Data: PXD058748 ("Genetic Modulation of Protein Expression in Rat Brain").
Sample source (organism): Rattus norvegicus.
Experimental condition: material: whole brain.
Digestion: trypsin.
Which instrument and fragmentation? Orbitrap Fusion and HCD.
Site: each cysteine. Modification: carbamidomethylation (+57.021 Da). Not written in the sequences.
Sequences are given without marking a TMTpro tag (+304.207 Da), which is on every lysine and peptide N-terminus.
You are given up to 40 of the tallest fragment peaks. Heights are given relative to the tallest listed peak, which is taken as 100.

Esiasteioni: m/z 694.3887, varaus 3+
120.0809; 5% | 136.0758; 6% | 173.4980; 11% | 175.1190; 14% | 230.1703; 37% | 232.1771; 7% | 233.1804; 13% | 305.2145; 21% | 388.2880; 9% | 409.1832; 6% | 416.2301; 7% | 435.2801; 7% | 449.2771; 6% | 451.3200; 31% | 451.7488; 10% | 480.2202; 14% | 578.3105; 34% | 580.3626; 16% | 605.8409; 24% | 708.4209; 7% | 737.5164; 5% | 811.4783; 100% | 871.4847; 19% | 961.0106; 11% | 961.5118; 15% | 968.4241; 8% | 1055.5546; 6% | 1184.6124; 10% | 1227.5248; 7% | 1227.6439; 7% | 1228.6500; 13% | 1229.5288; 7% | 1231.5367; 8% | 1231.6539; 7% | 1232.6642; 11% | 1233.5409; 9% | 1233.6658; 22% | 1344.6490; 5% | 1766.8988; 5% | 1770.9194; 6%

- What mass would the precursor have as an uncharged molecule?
  Computed: 2080.144 Da. Method: (m/z − 1.00728) × 3.

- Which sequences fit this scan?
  {"KCPTDYQEK": "99%"}

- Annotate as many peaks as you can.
  y1	451.3200
b5^2	605.8409
tag ion	305.2145
y4	871.4847
y2	580.3626
y7	1184.6124
y3	708.4209
b2^2	449.2771
imm(Y)	136.0758
b1	737.5164
y8	1344.6490

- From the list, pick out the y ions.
  y1, y2, y3, y4, y7 and y8.

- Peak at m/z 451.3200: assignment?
  Identity of m/z 451.3200: y1 - the last residue (K), charge 1+.

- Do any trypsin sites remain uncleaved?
  n = 1; after K1.